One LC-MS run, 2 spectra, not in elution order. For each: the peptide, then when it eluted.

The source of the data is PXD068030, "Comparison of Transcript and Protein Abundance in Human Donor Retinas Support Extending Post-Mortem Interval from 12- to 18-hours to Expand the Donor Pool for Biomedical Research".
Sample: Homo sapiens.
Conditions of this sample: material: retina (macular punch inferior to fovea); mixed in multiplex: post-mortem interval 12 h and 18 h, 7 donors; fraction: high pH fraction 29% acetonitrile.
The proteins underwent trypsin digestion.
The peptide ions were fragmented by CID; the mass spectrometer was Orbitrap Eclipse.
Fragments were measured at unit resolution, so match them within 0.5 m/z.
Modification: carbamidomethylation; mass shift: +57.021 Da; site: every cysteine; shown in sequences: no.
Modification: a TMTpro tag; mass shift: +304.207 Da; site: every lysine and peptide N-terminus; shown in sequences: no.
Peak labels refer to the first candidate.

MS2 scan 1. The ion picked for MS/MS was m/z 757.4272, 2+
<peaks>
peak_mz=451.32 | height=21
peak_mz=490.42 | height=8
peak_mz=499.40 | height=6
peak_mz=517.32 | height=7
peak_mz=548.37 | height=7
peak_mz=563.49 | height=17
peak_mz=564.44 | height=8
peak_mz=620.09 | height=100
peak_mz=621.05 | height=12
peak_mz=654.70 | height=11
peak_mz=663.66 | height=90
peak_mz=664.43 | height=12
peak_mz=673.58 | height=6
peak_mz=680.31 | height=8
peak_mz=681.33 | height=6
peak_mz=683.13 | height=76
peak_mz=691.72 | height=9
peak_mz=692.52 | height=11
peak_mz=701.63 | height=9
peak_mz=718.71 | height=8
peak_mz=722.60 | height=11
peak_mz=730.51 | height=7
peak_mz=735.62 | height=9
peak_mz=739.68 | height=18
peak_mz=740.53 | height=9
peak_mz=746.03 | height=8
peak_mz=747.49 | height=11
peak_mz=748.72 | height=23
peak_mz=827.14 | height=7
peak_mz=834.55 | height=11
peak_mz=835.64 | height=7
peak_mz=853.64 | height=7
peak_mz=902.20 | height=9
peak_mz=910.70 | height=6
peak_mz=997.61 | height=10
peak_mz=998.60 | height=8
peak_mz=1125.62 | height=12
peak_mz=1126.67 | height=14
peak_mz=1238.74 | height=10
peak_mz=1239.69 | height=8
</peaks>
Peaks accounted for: y5-H2O (499.40); y5 (517.32); y6 (680.31); b4-NH3 (730.51); b4 (747.49); precursor-H2O++ (748.72); b5 (834.55); b5 isotope (835.64); b6 (997.61); b6 isotope (998.60); b7 (1125.62); b8 (1238.74); b8 isotope (1239.69)
Proposed peptides: {"LESLSYQLSGL": "high"}
Eluted at 94.2 min

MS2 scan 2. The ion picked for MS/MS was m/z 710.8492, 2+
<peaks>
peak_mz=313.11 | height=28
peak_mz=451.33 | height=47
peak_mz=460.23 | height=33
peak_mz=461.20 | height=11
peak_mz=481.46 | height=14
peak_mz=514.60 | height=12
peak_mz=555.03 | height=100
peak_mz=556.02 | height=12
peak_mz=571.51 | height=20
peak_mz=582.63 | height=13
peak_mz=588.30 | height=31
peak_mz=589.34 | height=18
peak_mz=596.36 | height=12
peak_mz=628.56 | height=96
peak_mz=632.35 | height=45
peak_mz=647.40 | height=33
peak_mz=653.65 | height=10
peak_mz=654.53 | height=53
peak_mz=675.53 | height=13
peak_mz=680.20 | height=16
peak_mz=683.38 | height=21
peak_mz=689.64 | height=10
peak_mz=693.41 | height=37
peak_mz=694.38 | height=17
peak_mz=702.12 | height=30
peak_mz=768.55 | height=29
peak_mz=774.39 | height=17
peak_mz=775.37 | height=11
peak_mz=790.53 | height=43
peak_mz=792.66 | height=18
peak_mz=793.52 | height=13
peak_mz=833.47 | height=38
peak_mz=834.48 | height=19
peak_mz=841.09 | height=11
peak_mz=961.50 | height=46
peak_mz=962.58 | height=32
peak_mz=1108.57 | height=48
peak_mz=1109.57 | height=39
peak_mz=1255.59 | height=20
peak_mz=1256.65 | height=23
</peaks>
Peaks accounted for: y2 (313.11); y3 (460.23); y3 isotope (461.20); y4 (588.30); b4 (647.40); precursor-H2O++ (702.12); y5 (774.39); b5 (833.47); b5 isotope (834.48); b6 (961.50); b6 isotope (962.58); b7 (1108.57); b7 isotope (1109.57); b8 (1255.59)
Proposed peptides: {"AEAAWQFFM(+15.99)": "high"}
Eluted at 91.2 min